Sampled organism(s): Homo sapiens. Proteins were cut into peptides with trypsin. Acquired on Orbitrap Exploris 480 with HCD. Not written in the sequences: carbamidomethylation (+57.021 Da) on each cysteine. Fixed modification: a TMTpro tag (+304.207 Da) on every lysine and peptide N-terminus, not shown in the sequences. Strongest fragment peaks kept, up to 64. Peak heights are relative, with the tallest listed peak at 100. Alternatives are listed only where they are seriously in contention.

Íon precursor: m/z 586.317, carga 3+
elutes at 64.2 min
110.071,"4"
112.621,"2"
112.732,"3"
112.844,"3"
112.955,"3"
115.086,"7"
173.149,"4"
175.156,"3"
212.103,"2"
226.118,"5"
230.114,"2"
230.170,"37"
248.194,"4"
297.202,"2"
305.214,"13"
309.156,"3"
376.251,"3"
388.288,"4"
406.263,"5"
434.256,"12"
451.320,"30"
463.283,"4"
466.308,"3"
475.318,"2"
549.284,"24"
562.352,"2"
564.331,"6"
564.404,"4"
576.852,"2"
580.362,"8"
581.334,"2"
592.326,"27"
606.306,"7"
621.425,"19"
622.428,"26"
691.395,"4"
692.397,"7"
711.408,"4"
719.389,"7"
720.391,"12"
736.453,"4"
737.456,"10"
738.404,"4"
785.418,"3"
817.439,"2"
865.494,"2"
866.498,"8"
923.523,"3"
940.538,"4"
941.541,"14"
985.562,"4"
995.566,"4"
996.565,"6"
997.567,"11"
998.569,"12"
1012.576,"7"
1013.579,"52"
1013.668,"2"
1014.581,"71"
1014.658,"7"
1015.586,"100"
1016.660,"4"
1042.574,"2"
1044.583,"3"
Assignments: 451.320 [y1]; 580.362 [y2]; 711.408 [y3]; 406.263 [b1]; 463.283 [b2]; 592.326 [b3]; 817.439 [b5]; 562.352 [y2-H2O]; 564.331 [a3]; 305.214 [tag ion]
Match: TGEPQTQMEK (good)
PTMs: only the fixed ones
Elemental formula: C62[13C]14H127N15[15N]4O25S
Theoretical neutral mass: 1755.9322 Da
Bond coverage: 7 of 9
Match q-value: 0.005
Protein: Unconventional myosin-XVIIIb (MYO18B, Q8IUG5)
Taxon: Homo sapiens
Measured neutral mass: 1755.929 Da
Residues whose order the peaks leave open: P4-Q5, T6-Q7